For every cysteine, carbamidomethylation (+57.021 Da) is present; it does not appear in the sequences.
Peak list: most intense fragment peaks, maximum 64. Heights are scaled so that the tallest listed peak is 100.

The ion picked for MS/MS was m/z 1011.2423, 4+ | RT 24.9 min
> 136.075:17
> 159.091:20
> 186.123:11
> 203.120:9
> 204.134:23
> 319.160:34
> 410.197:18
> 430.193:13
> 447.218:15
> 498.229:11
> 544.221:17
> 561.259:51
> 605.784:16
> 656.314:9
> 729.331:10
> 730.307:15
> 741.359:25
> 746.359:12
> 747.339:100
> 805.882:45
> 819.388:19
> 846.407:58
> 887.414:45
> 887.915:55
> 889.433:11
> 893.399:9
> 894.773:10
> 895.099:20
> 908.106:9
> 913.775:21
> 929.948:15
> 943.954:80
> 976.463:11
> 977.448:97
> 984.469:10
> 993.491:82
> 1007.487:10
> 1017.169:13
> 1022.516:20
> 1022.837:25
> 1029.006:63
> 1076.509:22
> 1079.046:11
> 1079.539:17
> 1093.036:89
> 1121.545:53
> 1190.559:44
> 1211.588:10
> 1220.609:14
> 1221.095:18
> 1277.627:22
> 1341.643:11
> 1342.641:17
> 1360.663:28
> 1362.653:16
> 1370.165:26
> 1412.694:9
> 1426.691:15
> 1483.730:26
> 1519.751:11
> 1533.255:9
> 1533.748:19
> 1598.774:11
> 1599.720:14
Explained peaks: y2 +GK 204.134, y3 +N[Deamidated] 319.160, y4 +Q 447.218, y5 +N 561.259, y6 +W 747.339, y7 +V 846.407, y8 +M 977.448, y9 +V 1076.509, y10 +N 1190.559, y12 +GL 1360.663, b6 819.388, b6++ 410.197, b9++ +VYE 605.784, b10++ +T 656.314, b12++ +GI 741.359, b13++ +E 805.882, b14++ +Y 887.414, b15++ +I 943.954, b16++ +V 993.491, b17++ +A 1029.006, b18++ +Q 1093.036, b19++ +G 1121.545, b21++ +PT 1220.609, b22++ +N 1277.627, b23++ +Q 1341.643, b23+++ 894.773, b24++ +G 1370.165, b24+++ 913.775, b25++ +L 1426.691, b26++ +N 1483.730, b27++ +V 1533.255, b27+++ 1022.516, b28++ +M 1598.774, y2-H2O 186.123, y4-NH3 430.193, y6-NH3 730.307, b21-H2O++ 1211.588, internal-PTNQG 498.229, Y immonium 136.075, W immonium 159.091, b14++ isotope 887.915, b27++ isotope 1533.748
Peptide matches:
1) YRRPMDVYETGIEYIVAQGPTNQGLNVMVWNQN[Deamidated]GK (99%)
Chemical formula: C178H273N49O55S2; Error: -2.8 ppm; Matched intensity: 82%; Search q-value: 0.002; Source protein: ADAMTS-like protein 2 (Adamtsl2, Q7TSK7); Measured neutral mass: 4040.940 Da

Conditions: The sample was prepared from Mus musculus. Recorded for this sample: strain: HEK293T (expression host); material: purified recombinant ADAMTSL2-Myc-6xHis protein. Enzyme used for proteolysis: trypsin. Acquisition details: instrument Q Exactive, fragmentation HCD.